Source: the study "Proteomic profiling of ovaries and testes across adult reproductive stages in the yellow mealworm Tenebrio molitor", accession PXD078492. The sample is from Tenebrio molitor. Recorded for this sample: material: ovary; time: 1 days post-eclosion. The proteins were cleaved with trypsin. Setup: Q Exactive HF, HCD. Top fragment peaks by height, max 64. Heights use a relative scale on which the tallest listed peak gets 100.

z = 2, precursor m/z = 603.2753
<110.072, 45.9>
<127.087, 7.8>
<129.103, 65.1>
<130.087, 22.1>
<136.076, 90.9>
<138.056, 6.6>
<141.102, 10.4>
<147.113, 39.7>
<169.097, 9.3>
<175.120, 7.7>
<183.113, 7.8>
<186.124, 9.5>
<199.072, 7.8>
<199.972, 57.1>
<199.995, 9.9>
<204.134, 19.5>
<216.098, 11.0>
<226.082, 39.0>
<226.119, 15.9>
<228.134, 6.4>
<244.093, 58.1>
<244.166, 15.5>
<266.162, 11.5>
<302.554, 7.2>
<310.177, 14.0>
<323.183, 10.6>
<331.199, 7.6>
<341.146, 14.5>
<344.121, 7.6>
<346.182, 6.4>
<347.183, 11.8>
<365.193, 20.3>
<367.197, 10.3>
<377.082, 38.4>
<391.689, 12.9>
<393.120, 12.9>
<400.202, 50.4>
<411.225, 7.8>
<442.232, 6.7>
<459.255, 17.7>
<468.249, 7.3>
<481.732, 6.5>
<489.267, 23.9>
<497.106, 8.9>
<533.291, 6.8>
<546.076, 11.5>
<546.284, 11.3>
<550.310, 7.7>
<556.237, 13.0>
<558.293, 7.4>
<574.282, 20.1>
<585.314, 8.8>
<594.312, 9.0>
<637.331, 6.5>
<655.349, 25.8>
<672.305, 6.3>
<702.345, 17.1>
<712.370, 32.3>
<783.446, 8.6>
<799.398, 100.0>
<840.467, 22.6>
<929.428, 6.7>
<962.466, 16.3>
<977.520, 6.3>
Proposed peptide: ENYPQDQSPK
Estimated confidence: very high, 99%
Other contenders: n/a
Theoretical neutral mass: 1204.5360 Da
Precursor mass error: +0.0 ppm
Share of listed intensity explained: 52%
Cleavages seen: 8 of 9
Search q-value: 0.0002
Measured neutral mass: 1204.536 Da
Identified fragments: {"147.113": "y1", "244.166": "y2", "331.199": "y3", "459.255": "y4", "574.282": "y5", "702.345": "y6", "799.398": "y7", "400.202": "y7++", "962.466": "y8", "481.732": "y8++", "244.093": "b2", "129.103": "y1-H2O", "130.087": "y1-NH3", "442.232": "y4-NH3", "391.689": "y7-NH3++", "226.082": "b2-H2O", "216.098": "a2", "226.119": "PQ internal", "341.146": "PQD internal", "556.237": "PQDQS internal", "136.076": "imm. Y"}